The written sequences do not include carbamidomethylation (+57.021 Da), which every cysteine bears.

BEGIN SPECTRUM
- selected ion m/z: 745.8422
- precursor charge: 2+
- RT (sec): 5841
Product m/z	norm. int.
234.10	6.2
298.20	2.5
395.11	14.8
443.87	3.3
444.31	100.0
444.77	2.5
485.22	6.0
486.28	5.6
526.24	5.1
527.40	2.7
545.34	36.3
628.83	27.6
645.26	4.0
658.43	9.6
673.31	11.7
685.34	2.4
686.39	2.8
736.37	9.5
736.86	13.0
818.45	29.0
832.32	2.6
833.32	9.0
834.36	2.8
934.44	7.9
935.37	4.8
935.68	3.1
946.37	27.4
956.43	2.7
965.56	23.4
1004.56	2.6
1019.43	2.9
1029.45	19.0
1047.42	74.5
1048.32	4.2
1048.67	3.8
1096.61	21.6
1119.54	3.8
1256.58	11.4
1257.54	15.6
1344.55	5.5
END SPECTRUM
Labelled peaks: 234.10 (y2) | 395.11 (b3) | 444.31 (y4) | 526.24 (b4) | 545.34 (y5) | 628.83 (y10^2+) | 645.26 (a5) | 658.43 (y6) | 673.31 (b5) | 736.86 (precursor-18^2+) | 818.45 (y7) | 833.32 (b6) | 834.36 (b6 13C) | 946.37 (b7) | 965.56 (y8) | 1019.43 (a8) | 1029.45 (b8-18) | 1047.42 (b8) | 1048.32 (b8 13C) | 1096.61 (y9) | 1256.58 (y10) | 1257.54 (b10) | 1344.55 (b11)
Proposed sequence: AYCMFCLTPISK
Chance of being right: 0.99
Modifications: only the fixed ones
Chemical formula: C66H103N15O18S3

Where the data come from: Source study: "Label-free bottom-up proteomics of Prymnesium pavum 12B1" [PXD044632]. Material from Prymnesium parvum was analysed. Recorded for this sample: strain: 12B1; material: lyophilized cell pellet; extract: tryptic peptides (urea/SDS lysate). Peptides were generated by digestion with trypsin. Setup: Orbitrap Fusion, CID. MS2 resolution: low (0.5 m/z tolerance).